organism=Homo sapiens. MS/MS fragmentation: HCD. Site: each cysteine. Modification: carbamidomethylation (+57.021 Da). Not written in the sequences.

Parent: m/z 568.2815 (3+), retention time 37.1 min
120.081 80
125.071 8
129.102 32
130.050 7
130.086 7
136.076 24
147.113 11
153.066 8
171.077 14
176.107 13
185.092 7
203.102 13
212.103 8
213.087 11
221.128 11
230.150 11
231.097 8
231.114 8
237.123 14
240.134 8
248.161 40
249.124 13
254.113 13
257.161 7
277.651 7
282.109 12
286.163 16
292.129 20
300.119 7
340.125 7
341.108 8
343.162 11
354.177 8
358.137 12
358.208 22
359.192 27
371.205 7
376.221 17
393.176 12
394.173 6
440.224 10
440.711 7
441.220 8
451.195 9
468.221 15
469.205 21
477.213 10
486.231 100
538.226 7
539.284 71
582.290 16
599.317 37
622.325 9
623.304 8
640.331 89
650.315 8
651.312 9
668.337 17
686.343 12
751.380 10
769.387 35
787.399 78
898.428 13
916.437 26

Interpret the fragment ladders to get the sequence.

The precursor, m/z 568.2815 with charge state 3+, has neutral mass 1701.823 Da.

y series, read from the C-terminus, starting from water plus a proton (19.018):
y1 147.113: +128.095 = K
y2 248.161: +101.048 = T
y3 376.221: +128.060 = Q
y4 539.284: +163.063 = Y
y5 640.331: +101.047 = T
From the final y ion to the whole peptide (MH+): 1062.50 = a gap that this step does not resolve

The b-ion series, read from the N-terminus, with a start of 1.007 (one proton):
b2 257.161: +256.154 = a gap, perhaps K + Q
b3 371.205: +114.044 = N
b4 486.231: +115.026 = D
b5 599.317: +113.086 = L/I
b6 686.343: +87.026 = S
b7 787.399: +101.056 = T
b8 916.437: +129.038 = E

Across the two ladders, b 916.437 to the complement of y 640.331: 147.07 = F

Combined: (256.154 Da)NDLSTEFTYQTK. These steps give only the mass of each gap. Read L as L or I.

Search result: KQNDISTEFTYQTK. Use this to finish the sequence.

Gap 256.154 -> KQ (256.154)
The whole peptide comes to 1701.821 Da, against 1701.823 measured.

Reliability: confident
Ions assigned: 120.081 b2-H2O^2+; 129.102 y1-H2O; 130.086 y1-NH3; 136.076 immonium Y; 147.113 y1; 203.102 int. TE-CO; 213.087 int. TE-H2O; 221.128 int. FT-CO; 230.150 y2-H2O; 231.097 int. TE; 231.114 int. FT-H2O; 240.134 b2-NH3; 248.161 y2; 249.124 int. FT; 257.161 b2; 292.129 int. YQ; 343.162 int. NDI; 354.177 b3-NH3; 358.137 int. QND; 358.208 y3-H2O; 359.192 y3-NH3; 371.205 b3; 376.221 y3; 393.176 int. TYQ; 468.221 b4-H2O; 469.205 b4-NH3; 486.231 b4; 539.284 y4; 582.290 b5-NH3; 599.317 b5; 622.325 y5-H2O; 623.304 y5-NH3; 640.331 y5; 668.337 b6-H2O; 686.343 b6; 769.387 b7-H2O; 787.399 b7; 898.428 b8-H2O; 916.437 b8